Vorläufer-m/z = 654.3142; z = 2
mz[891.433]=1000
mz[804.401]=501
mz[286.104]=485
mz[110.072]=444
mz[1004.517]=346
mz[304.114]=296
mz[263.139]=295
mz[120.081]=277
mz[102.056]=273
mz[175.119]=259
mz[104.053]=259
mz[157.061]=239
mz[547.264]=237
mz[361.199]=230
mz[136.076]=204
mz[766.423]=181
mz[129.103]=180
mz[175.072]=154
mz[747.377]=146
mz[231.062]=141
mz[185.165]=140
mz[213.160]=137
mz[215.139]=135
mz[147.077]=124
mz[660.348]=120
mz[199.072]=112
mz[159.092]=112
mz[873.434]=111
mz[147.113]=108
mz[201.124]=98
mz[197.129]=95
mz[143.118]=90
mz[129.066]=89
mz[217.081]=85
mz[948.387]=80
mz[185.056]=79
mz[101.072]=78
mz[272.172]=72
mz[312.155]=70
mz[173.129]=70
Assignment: SSELSGSIGEWR
Confidence in the match: 99%
Error: -1.1 ppm | Bonds covered: 9 of 11 | Cleavage: one end was not made by the enzyme | Order not shown by the fragments: G9-E10
Fragment matches:
- Imm-E, 102.056
- a2, 147.077
- b2-H2O, 157.061
- Imm-W, 159.092
- int. LS-CO, 173.129
- b2, 175.072
- y1, 175.119
- int. SE-H2O, 199.072
- int. LS, 201.124
- int. SE, 217.081
- b3-H2O, 286.104
- b3, 304.114
- y2, 361.199
- y4, 547.264
- y5, 660.348
- y6, 747.377
- y7, 804.401
- y8, 891.433
- y9, 1004.517

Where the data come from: Digestion enzyme: trypsin. MS used: Q Exactive.